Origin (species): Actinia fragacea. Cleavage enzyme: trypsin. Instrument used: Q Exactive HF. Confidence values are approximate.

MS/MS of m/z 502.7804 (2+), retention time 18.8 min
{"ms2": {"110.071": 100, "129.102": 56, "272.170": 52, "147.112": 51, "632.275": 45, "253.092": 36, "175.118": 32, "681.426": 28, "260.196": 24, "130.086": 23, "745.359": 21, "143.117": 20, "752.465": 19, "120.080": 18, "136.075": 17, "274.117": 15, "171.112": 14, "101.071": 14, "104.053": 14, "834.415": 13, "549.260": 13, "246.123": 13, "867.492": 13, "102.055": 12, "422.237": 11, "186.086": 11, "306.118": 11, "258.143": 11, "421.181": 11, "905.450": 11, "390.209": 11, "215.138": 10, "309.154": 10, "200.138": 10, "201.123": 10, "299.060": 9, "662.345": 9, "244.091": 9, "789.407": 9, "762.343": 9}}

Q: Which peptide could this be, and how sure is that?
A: HDAPPNILK
How sure: confident, 99%

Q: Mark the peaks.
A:
* 147.112 = y1
* 260.196 = y2
* 681.426 = y6
* 752.465 = y7
* 867.492 = y8
* 253.092 = b2
* 421.181 = b4
* 632.275 = b6
* 745.359 = b7
* 129.102 = y1-H2O
* 130.086 = y1-NH3
* 306.118 = b3-H2O
* 309.154 = int. PPN
* 422.237 = int. PPNI
* 110.071 = imm. H

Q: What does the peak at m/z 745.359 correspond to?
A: The signal at m/z 745.359 is annotated b7: the first 7 residues (HDAPPNI), charge 1+.

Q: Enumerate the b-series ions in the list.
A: b2, b4, b6 and b7.

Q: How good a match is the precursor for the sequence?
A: Expected m/z 502.7798; deviation +1.2 ppm.